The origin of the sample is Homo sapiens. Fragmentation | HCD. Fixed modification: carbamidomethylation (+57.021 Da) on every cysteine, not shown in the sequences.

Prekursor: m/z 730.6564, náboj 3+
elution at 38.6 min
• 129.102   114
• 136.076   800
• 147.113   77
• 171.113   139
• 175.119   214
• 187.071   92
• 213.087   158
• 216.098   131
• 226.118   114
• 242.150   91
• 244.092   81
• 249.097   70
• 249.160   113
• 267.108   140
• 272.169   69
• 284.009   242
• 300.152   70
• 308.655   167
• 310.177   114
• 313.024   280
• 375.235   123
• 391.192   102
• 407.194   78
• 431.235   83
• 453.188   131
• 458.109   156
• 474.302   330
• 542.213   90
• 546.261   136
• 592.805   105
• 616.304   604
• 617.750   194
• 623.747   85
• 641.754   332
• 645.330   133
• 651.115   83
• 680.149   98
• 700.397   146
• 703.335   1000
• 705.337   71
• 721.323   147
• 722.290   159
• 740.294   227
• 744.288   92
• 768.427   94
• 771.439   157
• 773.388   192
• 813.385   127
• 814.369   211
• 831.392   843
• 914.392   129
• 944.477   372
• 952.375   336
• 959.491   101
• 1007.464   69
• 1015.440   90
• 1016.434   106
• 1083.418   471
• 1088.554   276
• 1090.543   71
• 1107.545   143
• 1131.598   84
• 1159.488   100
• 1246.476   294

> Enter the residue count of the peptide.
Length: 18 residues.

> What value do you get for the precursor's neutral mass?
Subtract 1.00728 from the m/z and multiply the result by 3: 2188.947 Da.

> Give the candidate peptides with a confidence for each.
EHWATDPDMYLQSPQSER
Estimated confidence: firm

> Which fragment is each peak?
{"175.119": "y1", "391.192": "y3", "616.304": "y5", "308.655": "y5^2", "703.335": "y6", "831.392": "y7", "944.477": "y8", "1107.545": "y9", "267.108": "b2", "453.188": "b3", "740.294": "b6", "952.375": "b8", "1083.418": "b9", "542.213": "b9^2", "1246.476": "b10", "623.747": "b10^2", "813.385": "y7-18", "814.369": "y7-17", "407.194": "y7-18^2", "249.097": "b2-18", "722.290": "b6-18", "213.087": "int DP", "216.098": "int QS", "226.118": "int PQ", "242.150": "int LQ", "136.076": "Y immonium"}

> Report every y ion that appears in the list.
y1, y3, y5, y6, y7, y8 and y9.

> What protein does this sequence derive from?
Serine/threonine-protein kinase PAK 6 (PAK6, Q9NQU5), residues 120 to 137.